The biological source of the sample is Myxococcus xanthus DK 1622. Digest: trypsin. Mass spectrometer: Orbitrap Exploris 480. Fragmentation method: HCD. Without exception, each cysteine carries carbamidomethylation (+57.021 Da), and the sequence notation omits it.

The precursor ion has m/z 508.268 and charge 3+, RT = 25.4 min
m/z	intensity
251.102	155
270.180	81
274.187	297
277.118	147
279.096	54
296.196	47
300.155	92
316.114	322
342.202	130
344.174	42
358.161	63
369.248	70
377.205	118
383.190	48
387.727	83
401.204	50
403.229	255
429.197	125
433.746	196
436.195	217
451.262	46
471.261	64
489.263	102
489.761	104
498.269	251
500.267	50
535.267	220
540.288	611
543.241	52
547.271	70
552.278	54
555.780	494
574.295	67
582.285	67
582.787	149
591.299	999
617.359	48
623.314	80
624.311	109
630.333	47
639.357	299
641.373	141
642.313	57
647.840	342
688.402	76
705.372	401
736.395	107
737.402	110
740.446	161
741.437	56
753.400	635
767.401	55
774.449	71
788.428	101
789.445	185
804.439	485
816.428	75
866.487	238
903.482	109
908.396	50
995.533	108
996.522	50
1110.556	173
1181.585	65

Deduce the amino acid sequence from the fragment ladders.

The precursor at m/z 508.268, charge 3+, has a neutral mass of 1521.782 Da.

Start at 19.018 (water plus a proton) and follow the y series from the C-terminus:
y2 274.187: +255.169 = a gap that could be R + V
y3 403.229: +129.042 = E
y4 540.288: +137.059 = H
y5 639.357: +99.069 = V
y6 753.400: +114.043 = N
y7 866.487: +113.087 = L/I
y8 995.533: +129.046 = E
y9 1110.556: +115.023 = D
y10 1181.585: +71.029 = A
From the final y ion to the whole peptide (MH+): 341.20 = a gap of unknown composition

These steps get as far as {341.20}ADELNVHE{255.169}, leaving the gaps open. I and L are not distinguished.

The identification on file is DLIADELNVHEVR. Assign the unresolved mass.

DLI weighs 341.195, for the gap of 341.20.
VR weighs 255.170, for the gap of 255.169.
Peptide mass: 1521.779 Da (calculated).

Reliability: very high
Fragment ions:
* 274.187 = y2
* 300.155 = IAD internal
* 316.114 = ADE internal
* 342.202 = b3
* 358.161 = DEL internal
* 377.205 = y6(2+)
* 403.229 = y3
* 429.197 = IADE internal
* 433.746 = y7(2+)
* 489.263 = y8-H2O(2+)
* 489.761 = y8-H2O(2+) iso1
* 498.269 = y8(2+)
* 540.288 = y4
* 547.271 = y9-NH3(2+)
* 552.278 = b10-NH3(2+)
* 555.780 = y9(2+)
* 582.787 = y10-NH3(2+)
* 591.299 = y10(2+)
* 639.357 = y5
* 647.840 = y11(2+)
* 753.400 = y6
* 866.487 = y7
* 995.533 = y8
* 1110.556 = y9
* 1181.585 = y10